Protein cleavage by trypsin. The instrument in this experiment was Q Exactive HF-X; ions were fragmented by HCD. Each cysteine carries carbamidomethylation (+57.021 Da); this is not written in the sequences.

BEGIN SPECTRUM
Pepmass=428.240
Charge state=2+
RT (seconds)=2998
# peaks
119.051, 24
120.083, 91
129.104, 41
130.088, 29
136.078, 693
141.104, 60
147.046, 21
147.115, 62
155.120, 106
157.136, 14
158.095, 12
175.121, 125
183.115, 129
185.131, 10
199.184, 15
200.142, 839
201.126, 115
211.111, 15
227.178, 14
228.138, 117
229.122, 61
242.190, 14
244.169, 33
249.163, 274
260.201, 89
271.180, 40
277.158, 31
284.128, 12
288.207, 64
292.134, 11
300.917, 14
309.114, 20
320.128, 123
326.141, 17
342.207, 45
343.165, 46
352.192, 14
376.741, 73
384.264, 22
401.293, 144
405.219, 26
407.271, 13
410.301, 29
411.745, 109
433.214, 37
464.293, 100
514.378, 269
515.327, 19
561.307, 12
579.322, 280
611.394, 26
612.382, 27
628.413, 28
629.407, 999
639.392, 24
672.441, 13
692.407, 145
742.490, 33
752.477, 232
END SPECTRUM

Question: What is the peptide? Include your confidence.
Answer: {"YLDGFLK": 0.99}

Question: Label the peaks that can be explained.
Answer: 147.115 = y1 | 260.201 = y2 | 407.271 = y3 | 464.293 = y4 | 579.322 = y5 | 692.407 = y6 | 277.158 = b2 | 129.104 = y1-18 | 130.088 = y1-17 | 242.190 = y2-18 | 561.307 = y5-18 | 249.163 = a2 | 320.128 = DGF internal | 433.214 = LDGF internal | 120.083 = imm F | 136.078 = imm Y
Probably mixed in: NIDILIR [z=2] - 175.121 = y1 | 228.138 = b2 | 288.207 = y2 | 343.165 = b3 | 401.293 = y3 | 514.378 = y4 | 629.407 = y5 | 742.490 = y6